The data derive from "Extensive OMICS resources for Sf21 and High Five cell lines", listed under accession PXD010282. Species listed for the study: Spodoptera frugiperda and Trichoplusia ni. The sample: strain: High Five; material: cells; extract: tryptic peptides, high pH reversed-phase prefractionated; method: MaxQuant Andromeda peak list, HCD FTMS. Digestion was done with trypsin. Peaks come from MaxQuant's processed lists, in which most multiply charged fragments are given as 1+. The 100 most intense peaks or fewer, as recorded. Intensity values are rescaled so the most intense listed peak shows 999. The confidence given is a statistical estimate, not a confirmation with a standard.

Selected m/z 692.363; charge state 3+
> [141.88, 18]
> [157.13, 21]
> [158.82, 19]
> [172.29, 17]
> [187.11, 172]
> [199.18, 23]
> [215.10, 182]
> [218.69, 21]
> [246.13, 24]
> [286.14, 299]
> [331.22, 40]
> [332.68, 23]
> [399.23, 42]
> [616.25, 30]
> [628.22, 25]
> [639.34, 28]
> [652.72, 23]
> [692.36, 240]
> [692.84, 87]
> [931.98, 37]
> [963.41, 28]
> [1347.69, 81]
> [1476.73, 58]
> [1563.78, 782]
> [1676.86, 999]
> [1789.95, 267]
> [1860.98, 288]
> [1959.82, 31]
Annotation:
m/z 331.22: y2
m/z 1347.69: y13
m/z 1476.73: y14
m/z 1563.78: y15
m/z 1676.86: y16
m/z 1789.95: y17
m/z 1860.98: y18
m/z 215.10: b2
m/z 286.14: b3
m/z 399.23: b4
m/z 187.11: a2
m/z 692.36: parent+++
Peptide call: DVAIISEAASSGISLQSDRR (high, 90%)
Modified residues: none
Chemical formula: C85H147N27O33
Monoisotopic mass: 2074.0655 Da
Explained intensity: 88%
Precursor neutral mass: 2074.067 Da